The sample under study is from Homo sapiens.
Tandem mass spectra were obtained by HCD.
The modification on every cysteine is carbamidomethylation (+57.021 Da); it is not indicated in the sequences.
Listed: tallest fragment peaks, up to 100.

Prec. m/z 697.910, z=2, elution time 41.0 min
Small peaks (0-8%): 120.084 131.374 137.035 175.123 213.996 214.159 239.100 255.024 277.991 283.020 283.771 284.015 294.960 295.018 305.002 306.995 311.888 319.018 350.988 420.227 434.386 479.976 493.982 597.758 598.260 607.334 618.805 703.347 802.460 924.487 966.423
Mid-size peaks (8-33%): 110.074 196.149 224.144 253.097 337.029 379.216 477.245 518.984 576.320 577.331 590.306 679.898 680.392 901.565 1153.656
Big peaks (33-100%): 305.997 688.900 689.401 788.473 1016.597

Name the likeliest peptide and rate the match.
KIHDIVLVGGSTR (prob. 99%)

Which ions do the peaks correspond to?
Imm-H (110.074); y1 (175.123); internal-HD (253.097); y4 (420.227); y5 (477.245); y6 (576.320); y11++ (577.331); precursor-H2O++ (688.900); y7 (689.401); y8 (788.473); b8-NH3 (901.565); y10 (1016.597); y11 (1153.656)